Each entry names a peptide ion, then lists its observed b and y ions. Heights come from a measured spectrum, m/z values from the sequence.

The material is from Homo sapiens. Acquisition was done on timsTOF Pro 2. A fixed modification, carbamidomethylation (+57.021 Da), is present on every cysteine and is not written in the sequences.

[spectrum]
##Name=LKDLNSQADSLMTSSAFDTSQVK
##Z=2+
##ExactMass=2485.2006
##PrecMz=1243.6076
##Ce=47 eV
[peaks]
562.32|49 y5
677.35|68 y6
799.43|79 b7
895.45|46 y8
982.48|100 y9
985.49|23 b9
1170.56|93 y11
1501.72|47 y14

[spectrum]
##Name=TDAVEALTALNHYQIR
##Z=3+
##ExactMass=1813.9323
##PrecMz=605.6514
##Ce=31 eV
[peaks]
217.08|47 b2
288.12|78 b3
288.20|38 y2
387.19|82 b4
415.72|31 y6 2+
416.26|44 y3
507.78|56 y8 2+
516.23|36 b5
558.30|75 y9 2+
579.32|40 y4
587.27|70 b6
614.84|51 y10 2+
650.36|55 y11 2+
700.35|45 b13 2+
700.35|18 b7
714.88|100 y12 2+
716.38|55 y5
764.42|85 y13 2+
799.94|51 y14 2+
801.40|33 b8
830.43|32 y6
857.45|53 y15 2+
943.51|57 y7
985.52|18 b10
1014.55|92 y8
1099.56|41 b11
1115.60|25 y9
1228.68|52 y10
1299.72|24 y11

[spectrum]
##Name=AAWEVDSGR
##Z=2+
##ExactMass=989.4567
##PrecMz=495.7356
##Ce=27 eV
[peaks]
232.14|3 y2
319.17|29 y3
329.16|10 b3
434.20|29 y4
458.20|18 b4
533.27|100 y5
557.27|5 b5
662.31|100 y6
672.30|6 b6
848.39|63 y7
919.43|5 y8

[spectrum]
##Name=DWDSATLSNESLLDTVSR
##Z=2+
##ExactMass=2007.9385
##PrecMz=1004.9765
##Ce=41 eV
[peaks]
262.15|100 y2
302.11|65 b2
361.22|39 y3
417.14|69 b3
462.27|59 y4
504.17|36 b4
575.21|64 b5
577.29|75 y5
676.26|49 b6
690.38|34 y6
789.34|74 b7
803.46|52 y7
876.37|43 b8
890.49|44 y8
990.42|29 b9
1019.54|58 y9
1119.46|33 b10
1133.58|58 y10
1220.61|63 y11
1319.57|41 b12
1333.70|67 y12
1432.66|44 b13
1434.74|43 y13

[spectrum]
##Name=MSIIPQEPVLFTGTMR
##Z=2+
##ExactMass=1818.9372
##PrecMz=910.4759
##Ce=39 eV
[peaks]
219.08|35 b2
332.16|55 b3
445.25|100 b4
464.23|33 y4
542.30|50 b5
565.28|20 y5
670.36|30 b6
712.34|30 y6
799.40|31 b7
825.43|72 y7
896.45|58 b8
995.52|60 b9
1021.55|42 y9
1150.59|35 y10
1278.65|33 y11
1375.70|17 y12
1488.79|15 y13